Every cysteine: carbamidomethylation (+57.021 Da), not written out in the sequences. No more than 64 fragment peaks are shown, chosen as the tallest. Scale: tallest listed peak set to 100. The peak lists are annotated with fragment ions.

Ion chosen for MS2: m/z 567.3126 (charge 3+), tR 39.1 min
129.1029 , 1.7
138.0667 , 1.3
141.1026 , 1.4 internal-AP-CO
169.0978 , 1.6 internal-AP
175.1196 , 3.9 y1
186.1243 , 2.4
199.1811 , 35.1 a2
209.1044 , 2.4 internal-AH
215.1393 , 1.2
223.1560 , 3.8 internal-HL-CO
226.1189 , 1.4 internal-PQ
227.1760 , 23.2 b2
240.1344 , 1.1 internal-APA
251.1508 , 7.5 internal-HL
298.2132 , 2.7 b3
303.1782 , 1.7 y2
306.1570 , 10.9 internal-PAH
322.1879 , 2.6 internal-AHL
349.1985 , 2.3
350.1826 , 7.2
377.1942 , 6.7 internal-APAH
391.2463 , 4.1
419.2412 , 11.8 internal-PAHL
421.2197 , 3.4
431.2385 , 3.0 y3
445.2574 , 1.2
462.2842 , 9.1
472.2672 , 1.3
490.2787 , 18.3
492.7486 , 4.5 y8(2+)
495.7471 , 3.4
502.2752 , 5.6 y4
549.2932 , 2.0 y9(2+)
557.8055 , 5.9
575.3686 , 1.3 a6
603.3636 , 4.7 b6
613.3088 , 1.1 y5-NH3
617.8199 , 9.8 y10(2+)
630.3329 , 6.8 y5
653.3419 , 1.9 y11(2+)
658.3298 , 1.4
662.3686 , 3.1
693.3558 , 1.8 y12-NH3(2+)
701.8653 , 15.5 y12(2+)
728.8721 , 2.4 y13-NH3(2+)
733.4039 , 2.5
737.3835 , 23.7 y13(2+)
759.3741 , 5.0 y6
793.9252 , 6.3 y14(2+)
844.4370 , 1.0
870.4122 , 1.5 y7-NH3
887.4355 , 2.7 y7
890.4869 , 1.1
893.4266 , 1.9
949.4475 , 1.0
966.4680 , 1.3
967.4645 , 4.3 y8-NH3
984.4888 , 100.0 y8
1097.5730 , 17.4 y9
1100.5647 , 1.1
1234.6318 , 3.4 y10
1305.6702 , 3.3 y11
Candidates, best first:
#1 ILAPAHLPQEQAQQR (very strong, 99%)
Modifications: none; Mass error: -0.3 ppm; Share of listed intensity explained: 82%; Cleavages seen: 14 of 14; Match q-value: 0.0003; Precursor neutral mass: 1698.916 Da; Order not shown by the fragments: none

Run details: Peptides were generated by digestion with trypsin. Note that the data were acquired on Q Exactive with HCD fragmentation.